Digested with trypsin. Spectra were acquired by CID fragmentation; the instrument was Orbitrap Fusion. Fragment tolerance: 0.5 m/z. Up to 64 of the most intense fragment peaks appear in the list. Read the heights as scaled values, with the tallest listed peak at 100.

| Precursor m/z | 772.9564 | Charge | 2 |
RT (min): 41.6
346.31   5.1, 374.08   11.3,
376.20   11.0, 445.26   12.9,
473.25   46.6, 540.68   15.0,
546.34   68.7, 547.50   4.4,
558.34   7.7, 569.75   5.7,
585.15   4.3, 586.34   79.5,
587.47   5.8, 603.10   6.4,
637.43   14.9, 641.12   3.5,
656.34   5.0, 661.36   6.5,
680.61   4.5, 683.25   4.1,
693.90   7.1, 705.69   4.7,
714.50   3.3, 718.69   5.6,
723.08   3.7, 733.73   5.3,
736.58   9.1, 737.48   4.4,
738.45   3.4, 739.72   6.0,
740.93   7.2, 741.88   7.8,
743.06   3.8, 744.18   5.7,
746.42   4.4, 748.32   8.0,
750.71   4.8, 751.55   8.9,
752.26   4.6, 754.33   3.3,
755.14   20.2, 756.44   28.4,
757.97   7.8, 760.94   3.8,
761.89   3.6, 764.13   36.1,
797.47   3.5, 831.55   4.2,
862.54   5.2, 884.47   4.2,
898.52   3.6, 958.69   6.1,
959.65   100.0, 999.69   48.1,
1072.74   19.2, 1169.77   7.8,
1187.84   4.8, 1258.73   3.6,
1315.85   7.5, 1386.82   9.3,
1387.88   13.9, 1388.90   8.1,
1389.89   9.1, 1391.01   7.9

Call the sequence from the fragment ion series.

Since the precursor at m/z 772.9564 has charge 2+, its neutral mass is 1543.898 Da.

The y ladder begins at 19.018 (water plus a proton) and is read from the C-terminus:
y1 376.20: +357.18 = K(+229.16)
y 546.34: +170.14 = tentatively A + V, or G + L/I, order unknown
y 661.36: +115.02 = D
y 748.32: +86.96 = S
y 862.54: +114.22 = N
y 959.65: +97.11 = P
y 1072.74: +113.09 = L/I
y 1258.73: +185.99 = tentatively W, or A + D, or E + G, or S + V, order unknown
From the last y ion to the intact peptide (MH+): 286.18 = G with the terminal +229.16

b ladder, starting at 1.007 for a proton, read from the N-terminus:
b2 374.08: +373.07 = tentatively G + S, after taking off the terminal +229.16, order unknown
b3 473.25: +99.17 = V
b4 586.34: +113.09 = L/I
b5 683.25: +96.91 = P
b6 797.47: +114.22 = N
b7 884.47: +87.00 = S
b8 999.69: +115.22 = D
b 1169.77: +170.08 = tentatively A + V, or G + L/I, order unknown
The last b ion falls 357.12 short of MH+ minus water, which corresponds to K(+229.16)

b 374.08 plus y 1258.73 differs from the neutral mass plus two protons by 86.90 = S

Partial sequence: [+229.1629]-GSVLPNSD(170.08 Da)K[+229.1629]. Leu and Ile weigh the same, so both are written L.

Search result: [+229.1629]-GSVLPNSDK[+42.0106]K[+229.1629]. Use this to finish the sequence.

170.08 Da is K[+42.0106], whose residues add up to 170.106.
Peptide mass: 1543.898 Da (calculated).

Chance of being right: 0.99
Ions assigned:
  346.31 a2+
  374.08 b2+
  376.20 y1+
  445.26 a3+
  473.25 b3+
  546.34 y2+
  547.50 y2+ isotope
  558.34 a4+
  586.34 b4+
  587.47 b4+ isotope
  661.36 y3+
  683.25 b5+
  748.32 y4+
  764.13 parent-H2O++
  797.47 b6+
  862.54 y5+
  884.47 b7+
  959.65 y6+
  999.69 b8+
  1072.74 y7+
  1169.77 b9+
  1258.73 y9+